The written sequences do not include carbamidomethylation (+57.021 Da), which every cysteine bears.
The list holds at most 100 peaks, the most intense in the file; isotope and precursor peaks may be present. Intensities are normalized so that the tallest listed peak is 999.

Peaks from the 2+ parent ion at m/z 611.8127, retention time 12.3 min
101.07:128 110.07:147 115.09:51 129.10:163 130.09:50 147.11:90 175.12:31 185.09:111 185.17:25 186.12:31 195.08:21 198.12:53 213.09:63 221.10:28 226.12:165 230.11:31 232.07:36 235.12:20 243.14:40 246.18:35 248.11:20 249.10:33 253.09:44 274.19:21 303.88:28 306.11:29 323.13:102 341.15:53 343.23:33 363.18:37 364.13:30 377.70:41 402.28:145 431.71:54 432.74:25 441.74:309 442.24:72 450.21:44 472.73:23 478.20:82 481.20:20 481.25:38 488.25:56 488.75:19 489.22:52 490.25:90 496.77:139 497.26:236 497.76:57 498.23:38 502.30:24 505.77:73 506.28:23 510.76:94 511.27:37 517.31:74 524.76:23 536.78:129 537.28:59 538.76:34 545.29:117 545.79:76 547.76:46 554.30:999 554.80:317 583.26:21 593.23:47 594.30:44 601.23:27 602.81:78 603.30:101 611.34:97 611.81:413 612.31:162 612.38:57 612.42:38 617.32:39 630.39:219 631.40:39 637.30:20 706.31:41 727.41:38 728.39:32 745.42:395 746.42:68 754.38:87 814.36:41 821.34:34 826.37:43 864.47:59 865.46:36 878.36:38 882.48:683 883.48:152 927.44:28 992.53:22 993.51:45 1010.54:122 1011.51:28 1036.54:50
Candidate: DPQHDLDRVK
Reliability: 0.99
Modifications: none; Chemical formula: C51H83N17O18; Error: +0.5 ppm; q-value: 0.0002
Peak assignments: y9²⁺ 554.30, y7 882.48, prec²⁺ 611.81, y6 745.42, y9²⁺ M+1 554.80, y7²⁺ 441.74, y8-NH3²⁺ 497.26, y5 630.39, int(PQ) 226.12, y1-H2O 129.10, prec²⁺ M+1 612.31, y7 M+1 883.48, imm(H) 110.07, y3 402.28, y8-H2O²⁺ 496.77, imm(Q) 101.07, y8 1010.54, y9-H2O²⁺ 545.29, a2 185.09, b3-H2O 323.13, prec-NH3²⁺ 603.30, y1 147.11, b4 478.20, prec-H2O²⁺ 602.81, y9-NH3²⁺ 545.79, y4 517.31, y8²⁺ 505.77, y7²⁺ M+1 442.24, y6 M+1 746.42, b2 213.09, y7-H2O 864.47, y8-NH3²⁺ M+1 497.76, b3 341.15, int(PQ-CO) 198.12, b8²⁺ 489.22, y1-NH3 130.09, b5 593.23, y8-NH3 993.51, a4 450.21, int(HD) 253.09, b6 706.31, y5 M+1 631.40, y6-H2O 727.41, int(PQH) 363.18, y7-NH3 865.46, y2 246.18, b7 821.34, b9²⁺ 538.76, y6-NH3 728.39, y7-H2O²⁺ 432.74, y8²⁺ M+1 506.28, y8-H2O 992.53, b2-H2O 195.08, int(HDLD) 481.20

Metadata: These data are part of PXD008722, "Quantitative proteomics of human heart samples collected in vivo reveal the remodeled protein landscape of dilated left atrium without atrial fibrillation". The sample was obtained from Homo sapiens. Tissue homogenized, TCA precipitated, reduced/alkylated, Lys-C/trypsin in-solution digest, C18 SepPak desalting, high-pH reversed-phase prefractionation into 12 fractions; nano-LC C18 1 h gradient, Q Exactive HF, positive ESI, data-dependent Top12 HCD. Proteins were cut into peptides with trypsin. Ion dissociation was performed by HCD.